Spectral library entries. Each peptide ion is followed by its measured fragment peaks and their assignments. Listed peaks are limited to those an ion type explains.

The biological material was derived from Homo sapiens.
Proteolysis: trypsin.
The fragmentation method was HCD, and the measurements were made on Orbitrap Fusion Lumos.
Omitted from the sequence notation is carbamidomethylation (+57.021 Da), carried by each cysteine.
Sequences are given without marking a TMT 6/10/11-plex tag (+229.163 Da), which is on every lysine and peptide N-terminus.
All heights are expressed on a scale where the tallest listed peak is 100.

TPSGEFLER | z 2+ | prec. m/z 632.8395
120.081:16 immonium F, 158.092:6 y1-17, 175.119:52 y1, 230.171:61 cleaved tag, 243.134:3 internal LE, 287.136:4 y2-17, 303.224:37 a1, 304.162:4 y2,
331.219:45 b1, 371.157:9 internal PSGE, 400.219:5 y3-17, 515.302:6 b3, 518.226:8 internal PSGEF, 564.315:19 y4, 572.325:5 b4, 623.838:12 prec-18^2,
673.373:6 a5, 683.355:2 b5-18, 701.368:45 b5, 750.379:7 y6, 820.441:10 a6, 837.411:11 y7, 848.435:38 b6, 916.455:4 y8-18,
917.438:9 y8-17, 933.525:5 a7, 934.463:100 y8, 961.521:12 b7
Confidence in the match: 99%

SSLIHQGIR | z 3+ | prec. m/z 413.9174
110.071:100 immonium H, 112.087:3 immonium R-17, 158.093:16 y1-17, 175.119:30 y1, 186.087:4 internal QG, 230.171:32 cleaved tag, 251.151:3 internal IH, 266.125:10 internal HQ,
271.178:3 y2-17, 299.174:4 internal QGI, 305.675:13 y5^2, 317.203:13 b1, 323.147:3 internal HQG, 328.200:3 y3-17, 345.225:24 y3, 376.240:15 a2,
386.223:9 b2-18, 404.235:77 b2, 455.275:9 y4-18, 456.258:17 y4-17, 473.284:47 y4, 489.324:48 a3, 499.309:11 b3-18, 517.319:85 b3,
593.318:4 y5-17, 602.408:11 a4, 610.343:32 y5, 630.403:32 b4, 723.425:4 y6
Confidence in the match: 99%

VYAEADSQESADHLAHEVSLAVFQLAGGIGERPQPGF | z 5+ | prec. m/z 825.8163
120.080:42 immonium F, 155.081:6 internal PG, 276.134:15 internal FQ, 320.161:35 y3, 329.238:5 b1, 563.342:5 b3, 651.978:5 b16^3, 692.383:13 b4,
694.991:32 b17^3, 701.377:8 y6, 728.014:25 b18^3, 728.348:38 b18^3 isotope, 757.024:43 b19^3, 757.360:68 b19^3 isotope, 763.416:6 b5, 794.719:16 b20^3,
812.399:6 y7-18, 816.874:5 b13^2, 818.398:53 b21^3, 818.733:100 b21^3 isotope, 830.416:9 y7, 851.422:10 b22^3, 851.755:18 b22^3 isotope, 873.419:5 b14^2,
873.915:6 b14^2 isotope, 878.445:18 b6, 887.437:61 y8, 908.930:11 b15^2, 909.435:19 b15^2 isotope, 977.456:7 b16^2, 1000.521:8 y9, 1041.983:10 b17^2,
1057.541:13 y10, 1091.514:10 b18^2, 1114.562:48 y11, 1126.026:9 b19-18^2, 1182.566:5 b20-18^2, 1185.598:21 y12, 1227.091:13 b21^2, 1276.626:5 b22^2,
1277.125:10 b22^2 isotope, 1298.681:6 y13
Confidence in the match: 99%

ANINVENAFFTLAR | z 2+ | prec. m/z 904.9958
120.080:26 immonium F, 158.092:9 y1-17, 175.118:54 y1, 229.129:17 y2-17, 230.170:83 cleaved tag, 246.157:6 y2, 273.212:33 a1, 301.207:60 b1,
342.216:6 y3-17, 359.239:8 y3, 378.183:7 internal FFT-18, 387.255:19 a2, 396.191:6 internal FFT, 415.250:93 b2, 443.261:7 y4-17, 460.288:12 y4,
500.339:44 a3, 607.358:12 y5, 642.377:65 b4, 713.454:18 a5, 741.446:45 b5, 754.417:10 y6, 825.460:16 y7, 870.490:36 b6,
895.990:26 prec-18^2, 896.483:100 prec-17^2, 922.476:7 y8-17, 939.507:52 y8, 984.530:34 b7, 1050.540:6 y9-18, 1055.566:57 b8, 1068.545:50 y9,
1167.613:36 y10, 1185.617:9 b9-17, 1202.636:31 b9, 1264.627:12 y11-17, 1281.659:75 y11, 1394.739:26 y12, 1450.764:7 b11, 1491.766:9 y13-17,
1508.783:49 y13
Confidence in the match: 99%

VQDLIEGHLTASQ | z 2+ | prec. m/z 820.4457
110.071:64 immonium H, 147.076:4 y1, 167.092:12 internal GH-28, 195.087:4 internal GH, 230.170:23 cleaved tag, 234.109:7 y2, 251.148:3 internal HL, 301.243:6 a1,
329.237:5 b1, 409.218:5 internal GHLT, 457.296:6 b2, 561.310:56 b8^2, 572.324:37 b3, 617.852:17 b9^2, 659.373:34 b10-18^2, 668.373:13 b10^2,
685.408:36 b4, 703.889:7 b11^2, 747.416:4 b12^2, 770.490:5 a5, 798.491:32 b5, 927.532:40 b6, 984.554:100 b7, 1093.616:5 a8,
1121.610:9 b8
Confidence in the match: 99%

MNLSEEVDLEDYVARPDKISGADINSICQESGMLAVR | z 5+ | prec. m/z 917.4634
133.043:18 immonium C(cam), 136.075:31 immonium Y, 175.118:17 y1, 229.119:12 internal EV, 230.170:27 cleaved tag, 289.096:17 internal CQ, 345.224:24 y3, 458.310:21 y4,
475.256:13 b2, 588.338:20 b3, 646.372:41 y6, 675.368:13 b4, 733.402:87 y7, 804.411:28 b5, 862.444:54 y8, 933.453:42 b6,
973.487:22 y9-17, 990.510:38 y9, 997.502:12 b15^2, 1002.843:56 b23^3, 1032.528:13 b7, 1040.535:13 b24^3, 1078.554:47 b25^3, 1103.538:19 b17^2,
1107.564:31 b26^3, 1107.896:100 b26^3 isotope, 1133.496:15 y10-17, 1147.555:31 b8, 1150.537:77 y10, 1504.700:11 b11
Confidence in the match: 99%